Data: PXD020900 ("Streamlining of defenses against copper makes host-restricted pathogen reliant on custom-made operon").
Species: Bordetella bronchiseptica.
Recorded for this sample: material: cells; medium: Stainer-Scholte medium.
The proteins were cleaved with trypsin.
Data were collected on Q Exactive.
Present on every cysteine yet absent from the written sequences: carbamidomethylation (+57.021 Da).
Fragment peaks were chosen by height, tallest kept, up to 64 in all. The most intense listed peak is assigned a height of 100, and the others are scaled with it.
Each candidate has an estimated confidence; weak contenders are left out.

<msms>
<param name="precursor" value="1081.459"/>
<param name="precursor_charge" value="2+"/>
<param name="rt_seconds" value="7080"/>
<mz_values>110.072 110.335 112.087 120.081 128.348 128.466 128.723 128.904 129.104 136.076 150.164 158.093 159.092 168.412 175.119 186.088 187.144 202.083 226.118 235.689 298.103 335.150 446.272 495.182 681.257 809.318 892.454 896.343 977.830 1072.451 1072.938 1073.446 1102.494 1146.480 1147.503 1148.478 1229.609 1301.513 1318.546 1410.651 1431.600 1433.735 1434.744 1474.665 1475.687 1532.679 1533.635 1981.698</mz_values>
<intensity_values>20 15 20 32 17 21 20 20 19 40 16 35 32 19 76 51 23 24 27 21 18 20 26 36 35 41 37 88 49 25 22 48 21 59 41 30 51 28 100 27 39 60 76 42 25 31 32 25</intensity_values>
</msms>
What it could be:
1) NANSNETIGDHLSQWCCR: 99%
Chemical formula: C86H132N30O32S2 | Calculated mass: 2160.9065 Da | Protein's organism: Bordetella bronchiseptica | Measured neutral mass: 2160.903 Da
Fragment ions: 175.119 is y1+ | 335.150 is y2+ | 495.182 is y3+ | 681.257 is y4+ | 809.318 is y5+ | 896.343 is y6+ | 1146.480 is y8+ | 1318.546 is y10+ | 1532.679 is y12+ | 186.088 is b2+ | 1301.513 is y10-NH3+ | 158.093 is a2+ | 1072.451 is precursor-H2O++ | 1072.938 is precursor-NH3++ | 202.083 is NS internal | 110.072 is imm H | 112.087 is imm R-NH3 | 159.092 is imm W | 1073.446 is precursor-NH3++ M+1